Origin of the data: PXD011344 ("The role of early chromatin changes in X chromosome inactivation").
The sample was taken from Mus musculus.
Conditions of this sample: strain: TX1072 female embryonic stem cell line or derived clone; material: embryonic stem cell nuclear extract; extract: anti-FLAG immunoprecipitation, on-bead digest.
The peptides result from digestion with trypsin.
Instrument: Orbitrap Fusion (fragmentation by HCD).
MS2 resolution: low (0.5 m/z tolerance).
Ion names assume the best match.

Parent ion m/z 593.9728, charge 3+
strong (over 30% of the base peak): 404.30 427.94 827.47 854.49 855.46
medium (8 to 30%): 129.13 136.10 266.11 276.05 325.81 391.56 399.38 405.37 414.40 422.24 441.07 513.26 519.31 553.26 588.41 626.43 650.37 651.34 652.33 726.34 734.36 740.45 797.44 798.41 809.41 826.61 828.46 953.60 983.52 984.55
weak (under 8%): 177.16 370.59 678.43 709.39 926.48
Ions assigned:
129.13	y1-H2O
325.81	y5++
370.59	b7++
399.38	y6++
404.30	y3
414.40	b8++
427.94	y7++
513.26	b5
519.31	y4
626.43	b6
650.37	y5
651.34	y5 M+1
740.45	b7
797.44	y6
798.41	y6 M+1
809.41	b8-H2O
826.61	y15++
827.47	b8
828.46	b8 M+1
854.49	y7
855.46	y7 M+1
926.48	b9
953.60	y8
983.52	b10
984.55	b10 M+1
Top candidate: KPEGTINSVGFMDTRK (0.99)
Modified residues: none | Chemical formula: C76H126N22O25S | Mass error: -1.1 ppm | Share of listed intensity explained: 75% | Cleavages seen: 10 of 15 | Source protein: Signal-induced proliferation-associated 1-like protein 1 (Sipa1l1, Q8C0T5) | Position in protein: 1468-1483 | Taxon: Mus musculus | Measured neutral mass: 1778.897 Da | Residues whose order the peaks leave open: P2-T5, T14-K16